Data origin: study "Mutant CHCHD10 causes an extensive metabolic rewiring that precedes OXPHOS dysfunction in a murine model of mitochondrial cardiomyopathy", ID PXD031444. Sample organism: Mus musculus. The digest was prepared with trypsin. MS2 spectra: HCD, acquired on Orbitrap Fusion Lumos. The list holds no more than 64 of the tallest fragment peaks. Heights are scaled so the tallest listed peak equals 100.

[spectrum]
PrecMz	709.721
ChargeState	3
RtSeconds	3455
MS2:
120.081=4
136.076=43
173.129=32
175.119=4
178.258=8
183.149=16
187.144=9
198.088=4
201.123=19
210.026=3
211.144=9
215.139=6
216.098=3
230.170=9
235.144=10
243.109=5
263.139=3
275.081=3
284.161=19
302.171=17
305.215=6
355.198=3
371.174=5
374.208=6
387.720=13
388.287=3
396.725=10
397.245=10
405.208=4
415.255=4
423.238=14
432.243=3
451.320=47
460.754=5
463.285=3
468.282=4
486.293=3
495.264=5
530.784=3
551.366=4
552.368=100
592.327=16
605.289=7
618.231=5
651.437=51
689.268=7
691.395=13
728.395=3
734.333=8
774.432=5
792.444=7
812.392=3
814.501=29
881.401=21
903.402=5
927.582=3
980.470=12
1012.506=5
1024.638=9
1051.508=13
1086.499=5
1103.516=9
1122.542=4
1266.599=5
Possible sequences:
- SITIANQTNC[+57.0215]PLYVTK[+304.2071], almost certain, 99%
Mods: carbamidomethylation on C10 and a TMTpro tag on K16
Chemical formula: C87[13C]7H156N22[15N]2O29S
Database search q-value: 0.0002
Species: Mus musculus
Neutral mass: 2126.141 Da
Residues whose order the peaks leave open: S1-I2, N6-Q7, T8-C10
Peak assignments: {"552.368": "y_2", "651.437": "y_3", "451.320": "y_1", "136.076": "Y immonium", "173.129": "a_2", "814.501": "y_4", "284.161": "b_3-H2O", "201.123": "b_2", "302.171": "b_3", "183.149": "int. PL-CO", "397.245": "b_4-H2O", "235.144": "int. YV-CO", "211.144": "int. PL", "1103.516": "b_10", "187.144": "int. IT-CO", "1024.638": "y_6", "374.208": "int. PLY", "215.139": "int. IT", "305.215": "whole tag", "371.174": "int. C[+57.0215]PL", "243.109": "int. NQ", "1086.499": "b_10-NH3", "415.255": "b_4", "198.088": "int. TN-H2O", "468.282": "b_5-H2O", "486.293": "b_5", "275.081": "int. NC[+57.0215]", "216.098": "int. TN", "728.395": "b_7", "263.139": "int. YV", "927.582": "y_5"}